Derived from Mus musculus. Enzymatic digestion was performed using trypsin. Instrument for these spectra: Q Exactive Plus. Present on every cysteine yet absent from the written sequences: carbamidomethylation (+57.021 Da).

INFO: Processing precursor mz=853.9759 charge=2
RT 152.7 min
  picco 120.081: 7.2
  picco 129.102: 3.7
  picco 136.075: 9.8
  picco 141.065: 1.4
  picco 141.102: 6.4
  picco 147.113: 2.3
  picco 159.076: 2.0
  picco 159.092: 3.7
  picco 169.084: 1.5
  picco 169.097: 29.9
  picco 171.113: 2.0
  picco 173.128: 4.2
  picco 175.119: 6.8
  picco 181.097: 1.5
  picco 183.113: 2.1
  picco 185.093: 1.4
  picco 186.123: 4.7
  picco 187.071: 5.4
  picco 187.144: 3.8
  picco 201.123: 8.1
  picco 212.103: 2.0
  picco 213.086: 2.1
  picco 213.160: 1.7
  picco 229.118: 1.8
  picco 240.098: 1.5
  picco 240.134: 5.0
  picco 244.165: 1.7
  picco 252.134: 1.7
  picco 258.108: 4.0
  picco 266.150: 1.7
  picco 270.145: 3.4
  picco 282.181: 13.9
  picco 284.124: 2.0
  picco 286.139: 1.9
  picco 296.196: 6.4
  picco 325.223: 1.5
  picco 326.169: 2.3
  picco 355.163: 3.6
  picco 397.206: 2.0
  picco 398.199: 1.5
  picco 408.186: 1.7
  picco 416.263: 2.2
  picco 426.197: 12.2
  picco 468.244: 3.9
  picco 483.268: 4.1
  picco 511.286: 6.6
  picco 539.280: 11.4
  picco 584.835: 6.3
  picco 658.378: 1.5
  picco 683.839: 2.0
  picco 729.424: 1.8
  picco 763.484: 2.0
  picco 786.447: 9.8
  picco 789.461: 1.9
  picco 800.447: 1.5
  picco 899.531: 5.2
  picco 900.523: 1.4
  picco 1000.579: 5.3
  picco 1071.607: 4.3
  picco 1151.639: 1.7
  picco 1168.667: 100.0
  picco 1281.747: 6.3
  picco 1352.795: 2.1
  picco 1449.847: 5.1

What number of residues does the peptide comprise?
17 residues.

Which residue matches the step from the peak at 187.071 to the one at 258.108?
With a residue mass of 71.037, alanine (A) matches the gap of 71.037.

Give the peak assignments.
141.102 [int. AP-28], 159.076 [a2], 169.097 [int. AP], 171.113 [int. LG], 175.119 [y1], 187.071 [b2], 240.098 [b3-18], 240.134 [int. AAP], 252.134 [int. PAT-18], 258.108 [b3], 270.145 [int. PAT], 282.181 [int. PAL], 355.163 [b4], 408.186 [b5-18], 416.263 [y3], 426.197 [b5], 511.286 [a6], 539.280 [b6], 584.835 [y11(2+)], 658.378 [y5], 729.424 [y6], 786.447 [y7], 899.531 [y8], 1000.579 [y9], 1071.607 [y10], 1151.639 [y11-17], 1168.667 [y11], 1281.747 [y12], 1352.795 [y13], 1449.847 [y14]

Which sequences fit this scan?
N[+0.9840]AAPALPATLGALEQLR
ID confidence: 0.98

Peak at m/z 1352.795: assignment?
m/z 1352.795 is labelled y13, which refers to the last 13 residues (ALPATLGALEQLR), charge 1+.

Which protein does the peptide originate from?
Procollagen galactosyltransferase 1 (Colgalt1, Q8K297), residues 57 to 73.

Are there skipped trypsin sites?
The peptide contains none.

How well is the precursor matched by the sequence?
The error is +0.6 ppm relative to the theoretical m/z of 853.9754.